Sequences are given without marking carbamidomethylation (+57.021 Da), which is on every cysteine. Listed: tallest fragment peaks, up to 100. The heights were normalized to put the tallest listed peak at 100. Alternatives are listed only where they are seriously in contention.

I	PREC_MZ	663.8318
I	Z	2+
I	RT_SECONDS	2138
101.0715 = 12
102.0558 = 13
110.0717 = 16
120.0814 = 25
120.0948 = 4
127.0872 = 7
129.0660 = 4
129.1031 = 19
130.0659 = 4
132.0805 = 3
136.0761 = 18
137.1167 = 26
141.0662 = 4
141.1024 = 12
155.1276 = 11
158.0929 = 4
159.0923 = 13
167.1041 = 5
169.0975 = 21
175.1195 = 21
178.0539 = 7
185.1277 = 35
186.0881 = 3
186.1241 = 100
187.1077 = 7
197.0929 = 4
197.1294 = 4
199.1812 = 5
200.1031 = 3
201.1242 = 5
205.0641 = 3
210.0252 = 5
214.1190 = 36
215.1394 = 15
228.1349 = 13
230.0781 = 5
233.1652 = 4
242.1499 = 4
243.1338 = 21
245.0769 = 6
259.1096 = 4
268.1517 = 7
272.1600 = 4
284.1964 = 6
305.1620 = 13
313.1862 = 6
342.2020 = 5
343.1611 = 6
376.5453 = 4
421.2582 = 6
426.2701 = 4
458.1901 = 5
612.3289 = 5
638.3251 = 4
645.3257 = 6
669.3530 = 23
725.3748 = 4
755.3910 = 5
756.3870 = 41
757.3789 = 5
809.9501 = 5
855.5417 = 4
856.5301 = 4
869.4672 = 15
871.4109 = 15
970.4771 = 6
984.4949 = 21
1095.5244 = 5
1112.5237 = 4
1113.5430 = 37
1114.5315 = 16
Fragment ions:
185.1277 → y1 +R[Label:13C(6)15N(4)]
313.1862 → y2 +Q
426.2701 → y3 +L
612.3289 → y5 +GE
669.3530 → y6 +G
756.3870 → y7 +S
869.4672 → y8 +L
984.4949 → y9 +D
1113.5430 → y10 +E
214.1190 → b2 +NV
343.1611 → b3 +E
458.1901 → b4 +D
1095.5244 → y10-H2O
197.0929 → b2-NH3
186.1241 → a2
201.1242 → int. LS
215.1394 → int. EL-CO
242.1499 → int. LQ
243.1338 → int. EL
245.0769 → int. ED
101.0715 → immonium Q
102.0558 → immonium E
Top hit: NVEDLSGGELQR[Label:13C(6)15N(4)] [very high, 99%]
Monoisotopic mass: 1325.6451 Da
Observed mass: 1325.649 Da
Residues whose order the peaks leave open: N1-V2, G8-E9

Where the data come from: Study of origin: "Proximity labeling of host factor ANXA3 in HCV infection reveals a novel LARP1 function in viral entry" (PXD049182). Conditions of this sample: organism: Homo sapiens; hepatitis C virus; strain: Huh7.5; material: cell lysate streptavidin pull-down; extract: biotinylated proteins, streptavidin enrichment, in-gel trypsin digest. Proteolytic enzyme: trypsin. Spectra were recorded on Q Exactive using HCD fragmentation.